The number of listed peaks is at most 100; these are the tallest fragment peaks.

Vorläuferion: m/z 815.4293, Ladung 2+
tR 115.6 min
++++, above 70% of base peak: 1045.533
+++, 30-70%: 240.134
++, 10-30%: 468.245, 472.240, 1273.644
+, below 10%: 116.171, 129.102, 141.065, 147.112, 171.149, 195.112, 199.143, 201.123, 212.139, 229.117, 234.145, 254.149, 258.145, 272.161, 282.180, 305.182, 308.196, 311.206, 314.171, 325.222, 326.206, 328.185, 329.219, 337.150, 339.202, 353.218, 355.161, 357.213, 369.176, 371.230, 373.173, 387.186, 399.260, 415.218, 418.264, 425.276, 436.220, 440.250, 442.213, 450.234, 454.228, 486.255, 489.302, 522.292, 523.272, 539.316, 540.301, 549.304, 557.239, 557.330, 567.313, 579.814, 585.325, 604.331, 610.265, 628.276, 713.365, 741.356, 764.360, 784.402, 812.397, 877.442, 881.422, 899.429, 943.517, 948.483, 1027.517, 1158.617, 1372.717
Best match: GTVVDIPALC[+57.0215]DALASK - secure, 99%
Chemical formula: C70H120N18O24S | Calculated mass: 1628.8444 Da | Error: -0.2 ppm | Matched intensity: 75% | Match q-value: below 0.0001
Fragment matches:
- 129.102: y1-H2O
- 141.065: b2-H2O
- 147.112: y1
- 171.149: internal VV-CO
- 199.143: internal VV
- 201.123: internal TV
- 229.117: internal DI
- 234.145: y2
- 240.134: b3-H2O
- 254.149: internal LAS-H2O
- 258.145: b3
- 272.161: internal LAS
- 282.180: internal IPA
- 305.182: y3
- 314.171: internal VVD
- 328.185: internal VDI
- 329.219: a4
- 339.202: b4-H2O
- 357.213: b4
- 415.218: internal TVVD
- 418.264: y4
- 442.213: internal PALC[+57.0215]
- 454.228: b5-H2O
- 472.240: b5
- 489.302: y5
- 523.272: y10++
- 557.239: internal PALC[+57.0215]D
- 557.330: a6
- 567.313: b6-H2O
- 579.814: y11++
- 585.325: b6
- 604.331: y6
- 628.276: internal PALC[+57.0215]DA
- 764.360: y7
- 877.442: y8
- 948.483: y9
- 1027.517: y10-H2O
- 1045.533: y10
- 1158.617: y11
- 1273.644: y12
- 1372.717: y13

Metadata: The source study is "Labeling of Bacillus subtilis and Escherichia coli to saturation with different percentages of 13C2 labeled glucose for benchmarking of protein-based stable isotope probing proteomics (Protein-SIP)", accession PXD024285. Organisms in this study: Escherichia coli and Bacillus subtilis subsp. subtilis 6051-HGW. Cell pellets lysed in SDS/DTT buffer at 95 °C, FASP tryptic digestion; 400-800 ng peptides on C18 precolumn and 50 cm PepMap C18 column, 140 min gradient, Q Exactive Plus, MS1 resolution 70,000, data-dependent MS/MS. Sample conditions: strain: K12; material: cells; medium: M9 minimal medium with glucose; treatment: glucose-2-13C labeling; dose: 0% 13C2 glucose (natural abundance). Cleaved with trypsin. Fragmentation by HCD; spectra measured on Q Exactive Plus.